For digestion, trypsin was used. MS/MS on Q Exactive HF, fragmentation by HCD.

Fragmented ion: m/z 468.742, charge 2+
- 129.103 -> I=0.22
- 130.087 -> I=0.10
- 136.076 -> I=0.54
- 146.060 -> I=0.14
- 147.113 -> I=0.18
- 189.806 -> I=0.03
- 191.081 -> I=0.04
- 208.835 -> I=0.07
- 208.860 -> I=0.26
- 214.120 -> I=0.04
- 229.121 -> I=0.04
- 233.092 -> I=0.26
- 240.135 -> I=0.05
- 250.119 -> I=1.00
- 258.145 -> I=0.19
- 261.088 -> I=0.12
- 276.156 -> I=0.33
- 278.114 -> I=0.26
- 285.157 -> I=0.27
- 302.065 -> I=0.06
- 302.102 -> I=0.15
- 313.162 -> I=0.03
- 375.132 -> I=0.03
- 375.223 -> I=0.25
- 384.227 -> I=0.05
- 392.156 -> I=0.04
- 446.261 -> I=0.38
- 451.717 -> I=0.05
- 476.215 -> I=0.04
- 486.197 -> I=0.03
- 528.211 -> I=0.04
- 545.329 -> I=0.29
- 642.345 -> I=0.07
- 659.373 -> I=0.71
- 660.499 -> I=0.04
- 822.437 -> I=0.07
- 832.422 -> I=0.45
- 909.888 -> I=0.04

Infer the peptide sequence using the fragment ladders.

Neutral precursor mass: 935.469 Da, from m/z 468.742 at charge 2+.

The y ladder begins at 19.018 (water plus a proton) and is read from the C-terminus:
y1 147.113: +128.095 = K
y2 276.156: +129.043 = E
y3 375.223: +99.067 = V
y4 446.261: +71.038 = A
y5 545.329: +99.068 = V
y6 659.373: +114.044 = N
y7 822.437: +163.064 = Y
Difference between MH+ and the last y ion: 114.04 = N

b fragments, read from the N-terminus, starting with one proton (1.007):
b2 278.114: +277.107 = tentatively N + Y, order unknown
b3 392.156: +114.042 = N

Assigned peptide NYNVAVEK, theoretical mass 935.471 Da.

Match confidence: 99%
Assigned peaks: 129.103 y1-H2O, 130.087 y1-NH3, 136.076 imm. Y, 147.113 y1, 214.120 int(NV), 229.121 int(VE), 250.119 a2, 258.145 y2-H2O, 261.088 b2-NH3, 276.156 y2, 278.114 b2, 285.157 int(NVA), 375.132 b3-NH3, 375.223 y3, 384.227 int(NVAV), 392.156 b3, 446.261 y4, 545.329 y5, 642.345 y6-NH3, 659.373 y6, 822.437 y7